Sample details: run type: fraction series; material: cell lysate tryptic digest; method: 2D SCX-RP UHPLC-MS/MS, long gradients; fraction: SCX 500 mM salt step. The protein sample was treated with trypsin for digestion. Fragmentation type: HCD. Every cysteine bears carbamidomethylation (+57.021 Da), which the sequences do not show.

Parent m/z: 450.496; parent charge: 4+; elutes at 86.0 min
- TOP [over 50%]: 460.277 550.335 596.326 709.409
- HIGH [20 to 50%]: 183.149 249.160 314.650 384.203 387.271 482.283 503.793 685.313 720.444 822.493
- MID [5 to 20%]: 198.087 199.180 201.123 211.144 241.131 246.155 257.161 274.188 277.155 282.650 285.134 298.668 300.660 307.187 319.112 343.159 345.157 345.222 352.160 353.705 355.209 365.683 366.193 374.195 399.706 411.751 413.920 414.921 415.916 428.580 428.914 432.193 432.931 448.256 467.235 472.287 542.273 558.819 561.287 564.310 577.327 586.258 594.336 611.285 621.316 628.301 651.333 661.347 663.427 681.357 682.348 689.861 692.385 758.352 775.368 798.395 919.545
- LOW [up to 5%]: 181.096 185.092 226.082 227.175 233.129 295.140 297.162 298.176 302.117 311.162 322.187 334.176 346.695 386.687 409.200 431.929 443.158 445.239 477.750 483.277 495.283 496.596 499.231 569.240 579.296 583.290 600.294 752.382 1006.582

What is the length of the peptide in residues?
It contains 16 residues.

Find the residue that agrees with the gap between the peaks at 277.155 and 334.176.
The interval measures 57.021 and matches glycine (G), residue mass 57.021.

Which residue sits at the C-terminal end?
Residue: arginine (R).

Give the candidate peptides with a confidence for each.
LYGPTNFSPIINHVAR
Certainty: almost certain

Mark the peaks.
183.149 is int. PI-28, 185.092 is int. SP, 199.180 is int. II-28, 211.144 is int. PI, 227.175 is int. II, 233.129 is y4-17(2+), 246.155 is y2, 249.160 is a2, 277.155 is b2, 298.176 is int. SPI, 298.668 is y5(2+), 307.187 is y8(3+), 334.176 is b3, 345.222 is y3, 346.695 is y6-17(2+), 355.209 is y6(2+), 411.751 is y7(2+), 460.277 is y8(2+), 482.283 is y4, 495.283 is y9-17(2+), 503.793 is y9(2+), 577.327 is y10(2+), 579.296 is y5-17, 596.326 is y5, 692.385 is y6-17, 709.409 is y6, 822.493 is y7, 919.545 is y8, 1006.582 is y9

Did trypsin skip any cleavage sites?
No, none.